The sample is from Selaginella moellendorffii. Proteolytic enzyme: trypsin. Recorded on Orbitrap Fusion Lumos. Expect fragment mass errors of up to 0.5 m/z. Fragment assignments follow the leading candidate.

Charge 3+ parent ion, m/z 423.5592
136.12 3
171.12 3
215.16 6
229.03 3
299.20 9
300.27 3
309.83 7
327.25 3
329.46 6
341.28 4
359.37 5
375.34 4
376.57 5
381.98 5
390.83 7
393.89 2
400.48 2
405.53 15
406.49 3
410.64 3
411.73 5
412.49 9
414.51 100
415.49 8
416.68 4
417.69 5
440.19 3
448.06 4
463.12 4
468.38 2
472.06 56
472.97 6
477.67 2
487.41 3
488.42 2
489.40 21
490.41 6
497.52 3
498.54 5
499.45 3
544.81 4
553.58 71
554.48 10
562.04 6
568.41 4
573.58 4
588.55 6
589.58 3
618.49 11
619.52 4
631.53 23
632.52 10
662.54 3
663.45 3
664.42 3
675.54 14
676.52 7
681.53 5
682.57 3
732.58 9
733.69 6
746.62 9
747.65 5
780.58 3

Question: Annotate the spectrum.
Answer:
375.34 → y3
489.40 → y4
472.06 → y8(2+)
553.58 → y9(2+)
327.25 → b2
299.20 → a2
490.41 → y4 13C

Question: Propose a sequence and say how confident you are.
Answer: YYRPTVNVEK
ID confidence: near certain
Alternative assignments: -

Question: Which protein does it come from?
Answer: Large ribosomal subunit protein uL15/eL18 domain-containing protein (SELMODRAFT_165513, D8QUZ5), residues 68 to 77 (shared; other genes: 1).